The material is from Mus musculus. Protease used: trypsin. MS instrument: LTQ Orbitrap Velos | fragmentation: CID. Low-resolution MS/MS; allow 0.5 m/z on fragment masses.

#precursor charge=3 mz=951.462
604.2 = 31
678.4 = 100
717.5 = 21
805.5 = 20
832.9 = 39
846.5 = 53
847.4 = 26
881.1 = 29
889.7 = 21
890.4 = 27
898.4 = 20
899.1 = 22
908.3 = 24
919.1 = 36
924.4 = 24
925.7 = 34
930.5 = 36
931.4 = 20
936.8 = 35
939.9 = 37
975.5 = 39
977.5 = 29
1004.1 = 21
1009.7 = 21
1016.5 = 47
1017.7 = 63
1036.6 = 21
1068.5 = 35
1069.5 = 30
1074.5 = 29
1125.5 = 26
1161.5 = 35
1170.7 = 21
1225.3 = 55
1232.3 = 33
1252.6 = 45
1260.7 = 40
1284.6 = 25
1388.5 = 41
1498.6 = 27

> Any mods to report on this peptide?
Yes. Modification list: N-ethylmaleimide on C1, N-ethylmaleimide on C20 and a TMT 6/10/11-plex tag on K21.

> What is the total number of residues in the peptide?
21 residues long.

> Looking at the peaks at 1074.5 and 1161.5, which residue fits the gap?
Spacing 87.0 -> serine (S), residue mass 87.0.

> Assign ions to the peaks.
{"678.4": "y9++", "1017.7": "y15++", "846.5": "y4 or b14++", "975.5": "y5", "939.9": "b16++", "930.5": "b16-H2O++", "1161.5": "y7", "1068.5": "b18++", "604.2": "y2", "1074.5": "y6", "881.1": "b15-H2O++", "1125.5": "b19++", "1170.7": "b9", "889.7": "y13-H2O++ or b15++", "717.5": "y3", "1004.1": "b17++", "898.4": "y13++"}

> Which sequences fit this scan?
1) C[+125.0477]EAFGWHTIIVDGHSVEELC[+125.0477]K[+229.1629] (0.99)

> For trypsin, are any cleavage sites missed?
No.